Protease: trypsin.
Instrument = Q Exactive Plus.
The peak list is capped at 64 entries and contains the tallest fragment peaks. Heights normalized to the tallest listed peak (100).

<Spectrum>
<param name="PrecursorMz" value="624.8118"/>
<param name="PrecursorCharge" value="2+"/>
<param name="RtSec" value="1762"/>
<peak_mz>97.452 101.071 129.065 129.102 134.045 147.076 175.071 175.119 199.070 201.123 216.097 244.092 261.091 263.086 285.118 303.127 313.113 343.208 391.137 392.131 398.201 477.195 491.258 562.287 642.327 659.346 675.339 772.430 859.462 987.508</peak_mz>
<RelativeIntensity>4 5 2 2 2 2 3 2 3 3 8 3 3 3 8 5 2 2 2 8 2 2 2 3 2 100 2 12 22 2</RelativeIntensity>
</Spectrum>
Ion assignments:
m/z 101.071: Q immonium
m/z 147.076: a2
m/z 175.071: b2
m/z 175.119: y1
m/z 201.123: internal SL
m/z 216.097: internal SQ
m/z 244.092: b3-H2O
m/z 285.118: internal SSQ-H2O
m/z 303.127: internal SSQ
m/z 477.195: b5
m/z 491.258: y4
m/z 562.287: y5
m/z 659.346: y6
m/z 772.430: y7
m/z 859.462: y8
Putative peptide: SSSQSLPASQTR
Certainty: 0.99
Could also be: -
Elemental formula: C49H85N17O21; Theoretical neutral mass: 1247.6106 Da; Explained intensity: 82%; Bond coverage: 7 of 11; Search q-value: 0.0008